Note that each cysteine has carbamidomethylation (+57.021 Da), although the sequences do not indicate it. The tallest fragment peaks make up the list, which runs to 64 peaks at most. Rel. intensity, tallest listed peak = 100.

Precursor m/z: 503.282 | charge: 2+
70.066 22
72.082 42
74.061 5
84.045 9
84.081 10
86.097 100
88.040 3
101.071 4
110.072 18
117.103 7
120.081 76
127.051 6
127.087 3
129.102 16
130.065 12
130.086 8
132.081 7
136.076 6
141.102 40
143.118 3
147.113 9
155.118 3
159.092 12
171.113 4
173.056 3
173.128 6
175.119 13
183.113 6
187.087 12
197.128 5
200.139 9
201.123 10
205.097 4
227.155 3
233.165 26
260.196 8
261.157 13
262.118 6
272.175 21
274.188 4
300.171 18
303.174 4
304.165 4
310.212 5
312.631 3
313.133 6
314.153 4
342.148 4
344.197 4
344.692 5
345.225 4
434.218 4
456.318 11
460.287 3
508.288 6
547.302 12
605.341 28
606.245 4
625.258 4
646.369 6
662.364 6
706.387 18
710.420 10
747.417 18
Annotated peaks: {"y1": 175.119, "y3": 345.225, "y4": 508.288, "y5": 605.341, "y5++": 303.174, "y6": 706.387, "b2": 300.171, "y6-H2O++": 344.692, "a2": 272.175, "Imm-P": 70.066, "Imm-T": 74.061, "Imm-L/I": 86.097, "Imm-Y": 136.076, "Imm-W": 159.092}
First choice: LWTPYGLR
Estimated probability: 0.98
Theoretical neutral mass: 1004.5444 Da; Backbone bonds with an ion: 5 of 7; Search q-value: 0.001

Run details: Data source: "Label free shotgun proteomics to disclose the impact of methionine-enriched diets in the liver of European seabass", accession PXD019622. Organism: Dicentrarchus labrax. Recorded for this sample: material: liver; time: 85 days of feeding. Proteins were proteolysed with trypsin. Note that the instrument was Q Exactive.